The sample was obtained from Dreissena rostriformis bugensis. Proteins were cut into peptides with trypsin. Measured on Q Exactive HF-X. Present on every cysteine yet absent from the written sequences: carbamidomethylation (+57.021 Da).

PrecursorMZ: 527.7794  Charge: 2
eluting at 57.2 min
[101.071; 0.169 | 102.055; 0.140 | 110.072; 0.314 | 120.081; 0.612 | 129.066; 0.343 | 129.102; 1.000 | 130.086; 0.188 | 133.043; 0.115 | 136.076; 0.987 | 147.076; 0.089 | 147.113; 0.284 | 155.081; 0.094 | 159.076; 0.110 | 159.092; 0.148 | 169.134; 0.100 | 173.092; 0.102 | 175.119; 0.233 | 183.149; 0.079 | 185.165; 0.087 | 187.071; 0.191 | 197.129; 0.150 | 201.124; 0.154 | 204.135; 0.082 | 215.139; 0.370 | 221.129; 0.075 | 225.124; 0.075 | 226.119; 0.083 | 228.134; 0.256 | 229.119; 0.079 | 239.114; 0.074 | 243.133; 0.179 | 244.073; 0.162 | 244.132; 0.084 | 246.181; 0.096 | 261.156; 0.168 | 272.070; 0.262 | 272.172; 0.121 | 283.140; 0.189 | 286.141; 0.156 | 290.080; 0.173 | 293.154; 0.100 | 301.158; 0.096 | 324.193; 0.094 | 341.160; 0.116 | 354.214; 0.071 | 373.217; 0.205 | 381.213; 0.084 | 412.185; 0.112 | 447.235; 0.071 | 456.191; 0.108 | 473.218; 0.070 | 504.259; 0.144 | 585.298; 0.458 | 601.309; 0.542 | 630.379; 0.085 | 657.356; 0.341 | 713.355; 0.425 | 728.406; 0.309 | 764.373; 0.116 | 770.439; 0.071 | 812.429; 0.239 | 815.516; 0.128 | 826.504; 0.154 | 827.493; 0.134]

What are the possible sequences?
* ELVGAPDTPR (prob. 0.99)

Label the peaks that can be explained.
a1 at 102.055; y1 at 175.119; a2 at 215.139; b2-H2O at 225.124; internal GAP at 226.119; internal VGA at 228.134; b2 at 243.133; y2 at 272.172; y5 2+ at 293.154; b3-H2O at 324.193; y3 at 373.217; b4-H2O at 381.213; y5 at 585.298; y7 at 713.355; y8 at 812.429

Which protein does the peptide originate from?
Major facilitator superfamily (MFS) profile domain-containing protein (DPMN_167899, A0A9D4IZ17, Dreissena polymorpha), residues 84 to 93.

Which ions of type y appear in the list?
y1, y2, y3, y5, y7 and y8.

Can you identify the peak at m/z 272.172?
The peak at m/z 272.172 belongs to y2, i.e. the last 2 residues (PR), charge 1+.

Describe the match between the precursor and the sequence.
From the calculated m/z, 527.7800, an error of -1.2 ppm follows.